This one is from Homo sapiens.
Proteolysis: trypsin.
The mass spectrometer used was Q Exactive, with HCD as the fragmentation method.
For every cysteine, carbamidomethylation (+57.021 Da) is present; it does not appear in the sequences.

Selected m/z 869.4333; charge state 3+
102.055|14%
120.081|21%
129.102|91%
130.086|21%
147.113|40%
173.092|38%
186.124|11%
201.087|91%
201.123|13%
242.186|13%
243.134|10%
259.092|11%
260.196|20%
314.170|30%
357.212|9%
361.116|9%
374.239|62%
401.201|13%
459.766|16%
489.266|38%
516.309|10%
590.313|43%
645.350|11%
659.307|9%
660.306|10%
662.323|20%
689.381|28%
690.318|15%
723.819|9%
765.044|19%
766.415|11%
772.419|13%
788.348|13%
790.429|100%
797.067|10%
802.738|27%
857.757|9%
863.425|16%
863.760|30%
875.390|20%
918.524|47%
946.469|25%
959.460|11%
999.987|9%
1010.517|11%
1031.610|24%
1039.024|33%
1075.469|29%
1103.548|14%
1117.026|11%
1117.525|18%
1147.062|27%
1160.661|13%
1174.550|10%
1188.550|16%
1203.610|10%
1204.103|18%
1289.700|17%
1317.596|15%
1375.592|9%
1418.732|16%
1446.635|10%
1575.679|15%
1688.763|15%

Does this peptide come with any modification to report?
Yes. On the peptide: deamidation on N20.

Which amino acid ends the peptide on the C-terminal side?
Lysine [K].

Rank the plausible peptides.
1. AELSEGKCAELEEELKTVTN(deam)NLK (confidence 98%)

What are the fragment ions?
102.055 -> immonium E, 129.102 -> y1-H2O, 130.086 -> y1-NH3, 147.113 -> y1, 173.092 -> a2, 186.124 -> GK internal, 201.087 -> b2, 201.123 -> LS internal, 242.186 -> y2-H2O, 243.134 -> EL internal, 259.092 -> EE internal, 260.196 -> y2, 314.170 -> b3, 357.212 -> y3-NH3, 361.116 -> CAE internal, 374.239 -> y3, 401.201 -> b4, 459.766 -> y8(2+), 489.266 -> y4, 516.309 -> y9(2+), 590.313 -> y5, 645.350 -> y11(2+), 659.307 -> b12(2+), 689.381 -> y6, 723.819 -> b13(2+), 765.044 -> y20(3+), 766.415 -> y13(2+), 772.419 -> y7-H2O, 788.348 -> b14(2+), 790.429 -> y7, 802.738 -> y21(3+), 863.425 -> parent-H2O(3+), 863.760 -> parent-NH3(3+), 875.390 -> b8, 918.524 -> y8, 946.469 -> y16(2+), 959.460 -> b17(2+), 999.987 -> b18-H2O(2+), 1010.517 -> y17(2+), 1031.610 -> y9, 1039.024 -> y18(2+), 1075.469 -> b10, 1103.548 -> y19(2+), 1117.026 -> b20(2+), 1117.525 -> b20(2+) M+1, 1147.062 -> y20(2+), 1160.661 -> y10, 1188.550 -> b11, 1203.610 -> y21(2+), 1204.103 -> y21(2+) M+1, 1289.700 -> y11, 1317.596 -> b12, 1418.732 -> y12, 1446.635 -> b13, 1575.679 -> b14, 1688.763 -> b15